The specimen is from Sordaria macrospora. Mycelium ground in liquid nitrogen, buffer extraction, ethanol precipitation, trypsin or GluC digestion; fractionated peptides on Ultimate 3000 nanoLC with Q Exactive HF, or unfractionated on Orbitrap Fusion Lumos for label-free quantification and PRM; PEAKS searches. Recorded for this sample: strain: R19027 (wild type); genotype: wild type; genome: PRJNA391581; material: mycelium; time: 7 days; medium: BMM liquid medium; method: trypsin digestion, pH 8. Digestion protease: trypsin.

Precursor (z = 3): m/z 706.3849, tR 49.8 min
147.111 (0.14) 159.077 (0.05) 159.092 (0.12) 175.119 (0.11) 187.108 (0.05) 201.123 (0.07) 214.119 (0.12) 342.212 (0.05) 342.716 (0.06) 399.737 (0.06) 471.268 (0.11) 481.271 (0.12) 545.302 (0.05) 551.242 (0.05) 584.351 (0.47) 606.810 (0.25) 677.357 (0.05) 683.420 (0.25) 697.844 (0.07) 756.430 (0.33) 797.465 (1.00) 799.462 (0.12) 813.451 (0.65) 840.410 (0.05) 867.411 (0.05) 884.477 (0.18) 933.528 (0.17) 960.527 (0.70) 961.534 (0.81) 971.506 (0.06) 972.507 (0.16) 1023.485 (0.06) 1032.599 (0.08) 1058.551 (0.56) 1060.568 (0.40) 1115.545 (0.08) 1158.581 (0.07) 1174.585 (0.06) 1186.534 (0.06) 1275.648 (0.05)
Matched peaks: y_1 +K (147.11), y_7 (756.43), y_8 +G (813.45), y_9 +A (884.48), y_10 +S (971.51), y_11 +S (1058.55), b_5 (471.27), b_6 +I (584.35), b_7 +V (683.42), b_7++ (342.21), b_8 +N (797.47), b_9 +Y (960.53), y_20-NH3++ (972.51), int(AS) (159.08), int(SV) (187.11), int(VN) (214.12), b_9 isotope (961.53)
First choice: RGASVIVNYVSSAGPANEVVK (confidence 99%)
PTMs: none
Formula: C92H153N27O30
Calculated mass: 2116.1277 Da
Mass error: +2.5 ppm
Matched intensity: 72%
Protein: Putative tetrahydroxynaphthalene reductase (teh, A7DWM4)
Protein's organism: Sordaria macrospora
Neutral mass: 2116.133 Da
Order not shown by the fragments: R1-V5, P15-V20